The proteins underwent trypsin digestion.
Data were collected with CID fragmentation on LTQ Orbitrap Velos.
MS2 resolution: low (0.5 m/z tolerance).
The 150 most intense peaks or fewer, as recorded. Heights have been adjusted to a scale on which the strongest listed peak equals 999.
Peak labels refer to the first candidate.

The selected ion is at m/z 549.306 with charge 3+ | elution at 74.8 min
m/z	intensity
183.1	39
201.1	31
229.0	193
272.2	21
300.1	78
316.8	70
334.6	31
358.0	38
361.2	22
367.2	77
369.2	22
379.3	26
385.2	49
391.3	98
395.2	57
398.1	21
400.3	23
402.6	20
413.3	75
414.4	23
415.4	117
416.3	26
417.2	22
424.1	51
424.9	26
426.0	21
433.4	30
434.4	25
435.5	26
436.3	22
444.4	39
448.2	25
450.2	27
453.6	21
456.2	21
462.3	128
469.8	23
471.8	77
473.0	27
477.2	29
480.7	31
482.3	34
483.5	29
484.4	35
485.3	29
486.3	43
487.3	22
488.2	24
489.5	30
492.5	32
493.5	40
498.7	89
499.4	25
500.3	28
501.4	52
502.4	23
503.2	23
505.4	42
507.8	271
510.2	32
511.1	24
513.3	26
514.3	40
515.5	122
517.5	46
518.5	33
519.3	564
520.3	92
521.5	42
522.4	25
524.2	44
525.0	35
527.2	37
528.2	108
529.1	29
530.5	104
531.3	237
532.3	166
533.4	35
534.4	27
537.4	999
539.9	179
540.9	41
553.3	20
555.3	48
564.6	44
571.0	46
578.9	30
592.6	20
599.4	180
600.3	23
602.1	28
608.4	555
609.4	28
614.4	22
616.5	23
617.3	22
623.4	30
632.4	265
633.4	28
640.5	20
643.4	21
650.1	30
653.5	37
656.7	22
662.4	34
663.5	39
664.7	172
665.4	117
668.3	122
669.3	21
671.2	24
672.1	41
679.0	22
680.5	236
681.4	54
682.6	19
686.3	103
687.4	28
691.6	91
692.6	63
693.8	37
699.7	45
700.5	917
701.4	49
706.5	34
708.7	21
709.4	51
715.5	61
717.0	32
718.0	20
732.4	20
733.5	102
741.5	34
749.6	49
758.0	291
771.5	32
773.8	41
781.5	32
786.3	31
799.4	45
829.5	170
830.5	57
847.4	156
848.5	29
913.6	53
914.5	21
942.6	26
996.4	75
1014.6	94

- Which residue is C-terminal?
  K, lysine.

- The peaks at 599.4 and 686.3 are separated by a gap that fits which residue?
  The gap amounts to 86.9; the matching residue is serine (S) at residue mass 87.0.

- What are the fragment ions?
  y(3) 361.2
y(4) 462.3
y(5) 519.3
y(6) 632.4
y(7) 733.5
y(8) 847.4
b(2) 229.0
b(3) 300.1
b(5) 528.2
b(6) 599.4
b(7) 686.3
b(8) 799.4
b(10) 1014.6
b(10)(2+) 507.8
y(8)-H2O 829.5
y(8)-H2O(2+) 415.4
y(10)-H2O(2+) 515.5
y(12)-H2O(2+) 608.4
y(14)-H2O(2+) 700.5
y(15)-H2O(2+) 758.0
b(7)-H2O 668.3
b(8)-H2O(2+) 391.3
b(10)-H2O(2+) 498.7
y(5) isotope 520.3
b(5) isotope 529.1
b(6) isotope 600.3
y(6) isotope 633.4
b(7)-H2O isotope 669.3
b(7) isotope 687.4
y(8)-H2O isotope 830.5
y(8) isotope 848.5

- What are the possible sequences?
  IDAIDASLNTIGTTLK
Certainty: 99%

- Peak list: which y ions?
  y3, y4, y5, y6, y7 and y8.

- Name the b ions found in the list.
  b2, b3, b5, b6, b7, b8 and b10.

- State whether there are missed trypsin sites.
  It has none.

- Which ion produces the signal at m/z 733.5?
  m/z 733.5 is y(7): the last 7 residues (TIGTTLK), charge 1+.